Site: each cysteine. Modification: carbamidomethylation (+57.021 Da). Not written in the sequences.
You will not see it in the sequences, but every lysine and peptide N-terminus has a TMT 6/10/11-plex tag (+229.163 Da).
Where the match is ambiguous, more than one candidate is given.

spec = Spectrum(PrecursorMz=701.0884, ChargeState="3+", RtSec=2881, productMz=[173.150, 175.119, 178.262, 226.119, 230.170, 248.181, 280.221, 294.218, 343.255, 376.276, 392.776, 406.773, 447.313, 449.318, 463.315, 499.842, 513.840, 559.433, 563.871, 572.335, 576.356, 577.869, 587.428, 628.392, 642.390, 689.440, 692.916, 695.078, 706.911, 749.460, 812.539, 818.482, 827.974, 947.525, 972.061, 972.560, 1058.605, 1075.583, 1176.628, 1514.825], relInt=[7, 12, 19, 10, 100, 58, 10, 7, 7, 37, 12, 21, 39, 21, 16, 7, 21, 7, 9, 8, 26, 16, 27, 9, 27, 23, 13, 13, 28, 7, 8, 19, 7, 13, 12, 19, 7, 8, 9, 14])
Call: KPQLTQEELEAK
Estimated probability: 0.99
Elemental formula: C85[13C]12H164N19[15N]3O28
Theoretical neutral mass: 2100.2399 Da
Precursor mass error: +1.6 ppm
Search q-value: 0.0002
Precursor neutral mass: 2100.243 Da
Order not shown by the fragments: P2-Q3
Fragment matches:
* 376.276 = y1
* 447.313 = y2
* 576.356 = y3
* 689.440 = y4
* 818.482 = y5
* 947.525 = y6
* 1075.583 = y7
* 1176.628 = y8
* 1514.825 = y11
* 587.428 = b1
* 294.218 = b1++
* 812.539 = b3
* 406.773 = b3++
* 463.315 = b4++
* 513.840 = b5++
* 577.869 = b6++
* 642.390 = b7++
* 706.911 = b8++
* 827.974 = b10++
* 559.433 = a1
* 695.078 = prec-H2O+++
* 226.119 = int PQ
* 230.170 = intact tag

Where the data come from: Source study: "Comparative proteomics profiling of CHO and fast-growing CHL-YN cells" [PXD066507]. Source organism: Cricetulus griseus. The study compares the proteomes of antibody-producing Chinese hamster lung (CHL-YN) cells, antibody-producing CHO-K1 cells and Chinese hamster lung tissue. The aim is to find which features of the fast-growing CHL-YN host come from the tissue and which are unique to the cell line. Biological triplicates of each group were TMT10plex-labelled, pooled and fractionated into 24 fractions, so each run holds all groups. Sample conditions: tmt channels: CHO-K1-IgG cells, CHL-YN-IgG cells, lung tissue (triplicates); fraction: 12. Proteins were subjected to digestion with trypsin. MS/MS on Orbitrap Fusion Lumos, fragmentation by HCD.